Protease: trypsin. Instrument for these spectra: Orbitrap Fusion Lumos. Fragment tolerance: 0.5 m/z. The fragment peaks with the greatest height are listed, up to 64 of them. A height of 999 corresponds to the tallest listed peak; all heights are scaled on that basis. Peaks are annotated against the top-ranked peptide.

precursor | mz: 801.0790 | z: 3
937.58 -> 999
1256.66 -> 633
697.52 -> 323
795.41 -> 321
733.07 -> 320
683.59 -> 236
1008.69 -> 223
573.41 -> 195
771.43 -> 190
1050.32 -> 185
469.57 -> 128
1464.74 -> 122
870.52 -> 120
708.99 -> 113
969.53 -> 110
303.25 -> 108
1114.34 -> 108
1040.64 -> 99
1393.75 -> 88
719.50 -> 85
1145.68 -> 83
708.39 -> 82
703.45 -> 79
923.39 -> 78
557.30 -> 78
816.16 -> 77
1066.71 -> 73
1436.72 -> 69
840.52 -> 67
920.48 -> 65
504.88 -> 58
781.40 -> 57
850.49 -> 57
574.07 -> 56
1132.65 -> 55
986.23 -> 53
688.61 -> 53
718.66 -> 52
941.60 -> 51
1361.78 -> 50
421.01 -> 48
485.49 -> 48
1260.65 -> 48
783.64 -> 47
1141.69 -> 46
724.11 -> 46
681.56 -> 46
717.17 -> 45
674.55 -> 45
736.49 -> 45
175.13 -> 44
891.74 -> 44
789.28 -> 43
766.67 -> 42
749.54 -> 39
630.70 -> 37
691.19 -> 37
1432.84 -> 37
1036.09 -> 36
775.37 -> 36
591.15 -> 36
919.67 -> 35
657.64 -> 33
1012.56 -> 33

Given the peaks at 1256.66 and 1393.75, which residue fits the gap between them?
The distance between the peaks is 137.09, which fits the residue mass of histidine (H), 137.06.

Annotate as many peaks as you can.
175.13 y1 +R, 303.25 y2 +K, 703.45 y6, 840.52 y7 +H, 937.58 y8 +P, 469.57 y8^2+, 1008.69 y9 +A, 504.88 y9^2+, 1145.68 y10 +H, 573.41 y10^2+, 1260.65 y11 +D, 1361.78 y12 +T, 681.56 y12^2+, 1432.84 y13 +A, 717.17 y13^2+, 766.67 y14^2+ +V, 816.16 y15^2+ +V, 1066.71 y20^2+, 557.30 b5, 771.43 b7 +VD, 870.52 b8 +V, 969.53 b9 +V, 1040.64 b10 +A, 1141.69 b11 +T, 1256.66 b12 +D, 1393.75 b13 +H, 697.52 b13^2+, 1464.74 b14 +A, 733.07 b14^2+, 781.40 b15^2+ +P, 1050.32 b20^2+, 1114.34 b21^2+ +K, 919.67 y8-H2O, 920.48 y8-NH3, 1012.56 a10, 795.41 prec-H2O^3+

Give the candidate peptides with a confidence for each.
- LRDGDVDVVATDHAPHTVAEKR, 99%

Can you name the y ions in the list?
y1, y2, y6, y7, y8, y9, y10, y11, y12, y13, y14, y15 and y20.

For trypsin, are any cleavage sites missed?
Yes, 2; the enzyme did not cut after R2 and K21.

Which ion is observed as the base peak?
m/z 937.58 corresponds to y8, i.e. the last 8 residues (PHTVAEKR), charge 1+.

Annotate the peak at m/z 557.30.
It is b5 at m/z 557.30: the first 5 residues (LRDGD), charge 1+.